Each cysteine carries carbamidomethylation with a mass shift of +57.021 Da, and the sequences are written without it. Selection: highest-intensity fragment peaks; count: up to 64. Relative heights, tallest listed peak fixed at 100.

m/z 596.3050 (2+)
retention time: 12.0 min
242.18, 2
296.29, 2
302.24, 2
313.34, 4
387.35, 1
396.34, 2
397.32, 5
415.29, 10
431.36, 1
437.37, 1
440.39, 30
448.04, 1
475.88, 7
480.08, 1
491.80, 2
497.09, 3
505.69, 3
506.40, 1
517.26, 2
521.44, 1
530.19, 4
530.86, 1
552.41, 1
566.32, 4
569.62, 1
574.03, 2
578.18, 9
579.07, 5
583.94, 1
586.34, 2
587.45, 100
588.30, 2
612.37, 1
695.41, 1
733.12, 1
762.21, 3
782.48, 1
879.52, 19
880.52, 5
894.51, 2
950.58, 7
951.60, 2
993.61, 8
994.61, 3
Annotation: {"566.32": "y4", "879.52": "y7 +PSE", "440.39": "y7^2+", "950.58": "y8 +A", "475.88": "y8^2+", "242.18": "b2 +QL", "313.34": "b3 +A", "993.61": "b9-NH3", "587.45": "prec-H2O^2+", "880.52": "y7 M+1", "951.60": "y8 M+1", "994.61": "b9-NH3 M+1"}
Top hit: QLAPSEERVY [very high]
Modifications: none
Error: +1.9 ppm
Explained intensity: 71%
Cleavages seen: 3 of 9
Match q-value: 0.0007
Taxon: Homo sapiens
Observed mass: 1190.595 Da
Order not fixed by the main ion series: Q1-L2, P4-E6, E7-Y10

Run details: Sample origin: Homo sapiens. Experimental condition: strain: Expi293F; material: purified protein from PI-PLC-released cell supernatant; genotype: transient expression of HA-NTNG2; extract: HA affinity purification, in-gel chymotrypsin digest. The proteins underwent chymotrypsin digestion. The measurements were made on LTQ Orbitrap Velos. Expect fragment mass errors of up to 0.5 m/z.